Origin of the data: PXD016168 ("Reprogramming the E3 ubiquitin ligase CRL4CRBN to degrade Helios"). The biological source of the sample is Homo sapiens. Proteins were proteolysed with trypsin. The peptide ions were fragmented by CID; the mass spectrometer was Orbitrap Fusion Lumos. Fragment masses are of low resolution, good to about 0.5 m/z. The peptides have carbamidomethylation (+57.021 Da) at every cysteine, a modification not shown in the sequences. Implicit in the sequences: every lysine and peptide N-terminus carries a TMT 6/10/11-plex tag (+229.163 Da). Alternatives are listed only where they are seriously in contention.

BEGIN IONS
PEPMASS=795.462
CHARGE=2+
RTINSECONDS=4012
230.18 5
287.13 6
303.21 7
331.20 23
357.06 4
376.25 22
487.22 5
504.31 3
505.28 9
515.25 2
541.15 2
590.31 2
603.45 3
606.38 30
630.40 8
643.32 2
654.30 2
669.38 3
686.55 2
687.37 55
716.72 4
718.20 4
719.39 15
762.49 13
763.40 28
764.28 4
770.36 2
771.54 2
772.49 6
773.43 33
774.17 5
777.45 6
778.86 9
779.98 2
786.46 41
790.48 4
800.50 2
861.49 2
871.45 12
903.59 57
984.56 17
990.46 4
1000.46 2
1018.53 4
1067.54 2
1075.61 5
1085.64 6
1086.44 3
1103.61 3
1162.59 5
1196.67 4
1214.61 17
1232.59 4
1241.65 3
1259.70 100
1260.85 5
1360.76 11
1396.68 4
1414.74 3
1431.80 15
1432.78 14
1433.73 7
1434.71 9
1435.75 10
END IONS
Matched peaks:
1259.70	y10
903.59	y6
687.37	b5
786.46	p-18^2
773.43	y5-17
606.38	y3
331.20	b1
376.25	y1
1214.61	b10
984.56	b8
719.39	y4
871.45	b7
505.28	y2
630.40	y10^2
303.21	a1
1085.64	b9
1260.85	y10 iso1
1162.59	y9
1075.61	y8
790.48	y5
1196.67	b10-18
1018.53	y7
1241.65	y10-18
1086.44	b9 iso1
669.38	b5-18
515.25	b3
1067.54	b9-18
800.50	b6
Suggested sequence: TPSGDLAITEK
Estimated confidence: secure, 99%
PTMs: only the fixed ones
Theoretical neutral mass: 1588.9078 Da
Explained intensity: 70%
Bond coverage: 10 of 10
Protein's organism: Homo sapiens
Residues whose order the peaks leave open: none